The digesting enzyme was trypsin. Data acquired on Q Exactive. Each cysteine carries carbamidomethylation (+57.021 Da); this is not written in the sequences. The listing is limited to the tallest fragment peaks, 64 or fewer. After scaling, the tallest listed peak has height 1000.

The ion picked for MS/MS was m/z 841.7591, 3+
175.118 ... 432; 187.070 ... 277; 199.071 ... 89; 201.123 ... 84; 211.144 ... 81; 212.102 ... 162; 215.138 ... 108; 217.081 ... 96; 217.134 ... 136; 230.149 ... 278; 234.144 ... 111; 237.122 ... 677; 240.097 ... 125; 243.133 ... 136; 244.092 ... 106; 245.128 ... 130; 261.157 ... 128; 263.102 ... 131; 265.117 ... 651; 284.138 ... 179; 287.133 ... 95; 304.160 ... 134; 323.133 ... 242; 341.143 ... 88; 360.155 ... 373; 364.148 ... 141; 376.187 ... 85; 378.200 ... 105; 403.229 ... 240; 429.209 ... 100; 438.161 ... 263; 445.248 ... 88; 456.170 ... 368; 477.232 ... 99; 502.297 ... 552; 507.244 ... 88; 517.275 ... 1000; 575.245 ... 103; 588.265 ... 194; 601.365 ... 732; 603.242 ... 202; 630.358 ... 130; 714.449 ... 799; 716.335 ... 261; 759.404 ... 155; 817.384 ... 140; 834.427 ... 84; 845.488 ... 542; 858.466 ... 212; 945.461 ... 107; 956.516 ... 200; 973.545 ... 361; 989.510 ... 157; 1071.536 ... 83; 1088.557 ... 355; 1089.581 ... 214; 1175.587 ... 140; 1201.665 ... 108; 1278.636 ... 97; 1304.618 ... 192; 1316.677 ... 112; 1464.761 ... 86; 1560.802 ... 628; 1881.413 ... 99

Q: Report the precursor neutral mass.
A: That works out to 2522.255 Da: (m/z − 1.00728) × 3.

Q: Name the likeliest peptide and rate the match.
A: EGATDFLTKPFDIDQMLVVVER
Match confidence: 99%

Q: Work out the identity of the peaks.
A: 175.118 (y1+); 187.070 (b2+); 199.071 (int. TD-H2O); 215.138 (int. LT); 217.081 (int. TD); 217.134 (int. PF-CO); 230.149 (int. TK); 240.097 (b3-H2O+); 244.092 (int. DQ); 245.128 (int. PF); 261.157 (int. FL); 263.102 (int. DF); 287.133 (y2-NH3+); 304.160 (y2+); 341.143 (b4-H2O+); 360.155 (int. PFD); 364.148 (int. TDF); 376.187 (int. DFL); 403.229 (y3+); 456.170 (b5-H2O+); 477.232 (int. TDFL); 502.297 (y4+); 588.265 (int. PFDID); 601.365 (y5+); 603.242 (b6-H2O+); 714.449 (y6+); 845.488 (y7+); 945.461 (b9-H2O+); 956.516 (y8-NH3+); 973.545 (y8+); 1071.536 (y9-NH3+); 1088.557 (y9+); 1201.665 (y10+); 1304.618 (b12-H2O+); 1316.677 (y11+); 1560.802 (y13+)
Likely interfering peptide: TYLEWMVELPWSK (2+, m/z 841.42): 234.144 (y2+); 265.117 (b2+); 378.200 (b3+); 507.244 (b4+); 517.275 (y4+); 630.358 (y5+); 759.404 (y6+); 858.466 (y7+); 989.510 (y8+); 1175.587 (y9+)